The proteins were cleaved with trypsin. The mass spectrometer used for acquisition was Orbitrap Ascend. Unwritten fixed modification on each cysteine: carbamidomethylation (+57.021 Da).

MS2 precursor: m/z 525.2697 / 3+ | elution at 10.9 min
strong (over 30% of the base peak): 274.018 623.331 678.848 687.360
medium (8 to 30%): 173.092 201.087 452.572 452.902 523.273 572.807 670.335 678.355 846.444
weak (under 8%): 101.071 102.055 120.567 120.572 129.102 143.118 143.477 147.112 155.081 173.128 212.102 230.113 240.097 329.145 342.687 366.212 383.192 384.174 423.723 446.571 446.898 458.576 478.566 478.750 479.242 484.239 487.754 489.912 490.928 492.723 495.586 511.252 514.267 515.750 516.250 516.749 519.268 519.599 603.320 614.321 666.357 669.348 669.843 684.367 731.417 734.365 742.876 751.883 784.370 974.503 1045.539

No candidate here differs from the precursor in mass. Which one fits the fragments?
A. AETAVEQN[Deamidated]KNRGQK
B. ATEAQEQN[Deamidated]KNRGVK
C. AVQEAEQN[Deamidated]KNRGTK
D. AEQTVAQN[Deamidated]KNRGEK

It's D: AEQTVAQN[Deamidated]KNRGEK. b and y ion matches: 4 for A, 3 for B, 2 for C and 16 for D.

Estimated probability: 0.99
Explained peaks: 147.112: y1 | 603.320: y5 | 731.417: y6 | 366.212: y6++ | 846.444: y7 | 423.723: y7++ | 974.503: y8 | 487.754: y8++ | 1045.539: y9 | 523.273: y9++ | 572.807: y10++ | 623.331: y11++ | 687.360: y12++ | 458.576: y12+++ | 751.883: y13++ | 201.087: b2 | 329.145: b3 | 129.102: y1-H2O | 478.750: y8-H2O++ | 479.242: y8-NH3++ | 514.267: y9-H2O++ | 614.321: y11-H2O++ | 678.355: y12-H2O++ | 678.848: y12-NH3++ | 742.876: y13-H2O++ | 511.252: b5-H2O | 173.092: a2 | 519.268: p-H2O+++ | 519.599: p-NH3+++ | 212.102: int(QT-H2O) | 230.113: int(QT) | 101.071: immonium Q | 102.055: immonium E